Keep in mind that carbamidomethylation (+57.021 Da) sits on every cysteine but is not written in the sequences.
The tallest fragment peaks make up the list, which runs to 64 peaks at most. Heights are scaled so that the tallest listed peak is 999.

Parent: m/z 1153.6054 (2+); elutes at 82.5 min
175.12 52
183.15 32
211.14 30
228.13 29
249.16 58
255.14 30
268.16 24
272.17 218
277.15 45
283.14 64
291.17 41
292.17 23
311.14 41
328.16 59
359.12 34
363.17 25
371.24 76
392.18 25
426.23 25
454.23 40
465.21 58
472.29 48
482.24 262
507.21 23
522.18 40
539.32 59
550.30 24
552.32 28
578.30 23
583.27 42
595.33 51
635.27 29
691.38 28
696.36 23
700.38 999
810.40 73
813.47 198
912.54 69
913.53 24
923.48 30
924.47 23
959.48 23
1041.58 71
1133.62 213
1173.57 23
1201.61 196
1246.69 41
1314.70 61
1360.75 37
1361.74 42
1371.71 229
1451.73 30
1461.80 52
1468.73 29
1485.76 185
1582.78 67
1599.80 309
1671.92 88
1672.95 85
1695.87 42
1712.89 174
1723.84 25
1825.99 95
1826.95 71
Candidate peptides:
1. IYDDQPLTNLPLINIEYSGK | 99%
Calculated mass: 2305.1842 Da
Explained intensity: 17%
Backbone bonds with an ion: 14 of 19
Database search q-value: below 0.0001
Source protein: Arpin (DPMN_094803, A0A9D4R299)
Protein's organism: Dreissena polymorpha
Neutral mass: 2305.196 Da
Stretches of unproven order: I1-Y2, P6-L7, P11-L12, S18-K20
Fragment assignments:
ion	m/z
a2	249.16
b2	277.15
y3	291.17
b3	392.18
y4	454.23
b4	507.21
y5	583.27
b5	635.27
y6	696.36
y7	810.40
y8	923.48
y10	1133.62
b10	1173.57
y11	1246.69
y12	1360.75
y12 isotope	1361.74
y13	1461.80
y15	1671.92

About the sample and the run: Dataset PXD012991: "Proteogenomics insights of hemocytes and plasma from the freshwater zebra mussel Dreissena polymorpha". The sample analysed here came from Dreissena polymorpha. The protease here was trypsin. Analysis was carried out on Q Exactive.